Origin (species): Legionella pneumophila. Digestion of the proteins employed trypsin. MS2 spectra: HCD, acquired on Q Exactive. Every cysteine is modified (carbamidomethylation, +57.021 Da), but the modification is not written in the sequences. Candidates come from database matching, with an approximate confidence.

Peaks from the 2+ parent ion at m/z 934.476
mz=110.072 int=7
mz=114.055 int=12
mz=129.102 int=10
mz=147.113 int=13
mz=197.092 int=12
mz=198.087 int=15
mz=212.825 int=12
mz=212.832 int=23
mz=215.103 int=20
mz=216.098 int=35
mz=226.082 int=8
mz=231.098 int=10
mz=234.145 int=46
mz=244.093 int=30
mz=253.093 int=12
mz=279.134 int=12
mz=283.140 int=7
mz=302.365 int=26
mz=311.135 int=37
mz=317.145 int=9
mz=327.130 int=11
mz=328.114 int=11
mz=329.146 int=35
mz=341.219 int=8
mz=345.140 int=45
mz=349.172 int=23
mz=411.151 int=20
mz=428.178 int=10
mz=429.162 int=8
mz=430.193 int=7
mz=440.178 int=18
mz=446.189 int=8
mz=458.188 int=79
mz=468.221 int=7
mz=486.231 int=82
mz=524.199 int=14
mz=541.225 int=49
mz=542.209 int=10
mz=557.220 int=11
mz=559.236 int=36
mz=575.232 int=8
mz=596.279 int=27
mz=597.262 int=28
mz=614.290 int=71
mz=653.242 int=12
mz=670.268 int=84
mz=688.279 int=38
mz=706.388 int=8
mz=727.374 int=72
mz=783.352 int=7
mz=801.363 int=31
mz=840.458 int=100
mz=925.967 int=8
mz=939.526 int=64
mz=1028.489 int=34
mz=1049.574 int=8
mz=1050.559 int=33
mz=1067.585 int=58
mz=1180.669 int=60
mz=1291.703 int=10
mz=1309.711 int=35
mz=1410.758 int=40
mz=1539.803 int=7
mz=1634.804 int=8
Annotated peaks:
y1 +K: 147.113
y2 +S: 234.145
y3 +D: 349.172
y4 +H: 486.231
y5 +Q: 614.290
y6 +I: 727.374
y7 +L: 840.458
y8 +V: 939.526
y9 +Q: 1067.585
y10 +L: 1180.669
y11 +E: 1309.711
y12 +T: 1410.758
y13 +E: 1539.803
b1 +(ac)-A: 114.055
b2 +T: 215.103
b3 +N: 329.146
b4 +E: 458.188
b5 +T: 559.236
b6 +E: 688.279
b7 +L: 801.363
b9 +QV: 1028.489
b14: 1634.804
y1-H2O: 129.102
y4-H2O: 468.221
y5-H2O: 596.279
y5-NH3: 597.262
y9-H2O: 1049.574
y9-NH3: 1050.559
y11-H2O: 1291.703
b2-H2O: 197.092
b3-H2O: 311.135
b4-H2O: 440.178
b5-H2O: 541.225
b5-NH3: 542.209
b6-H2O: 670.268
b7-H2O: 783.352
a4: 430.193
precursor-NH3 2+: 925.967
int(TN-H2O): 198.087
int(TN): 216.098
int(NE-H2O): 226.082
int(ET): 231.098
int(NE): 244.093
int(HD): 253.093
int(TNE-H2O): 327.130
int(LQV): 341.219
int(TNE): 345.140
int(TNET): 446.189
imm. H: 110.072
Rank 1: (ac)-ATNETELQVLIQHDSK
Conf.: high
Modified residues: acetylation on the N-terminus
Intensity explained: 89%
Cleavages seen: 15 of 15
Order not shown by the fragments: none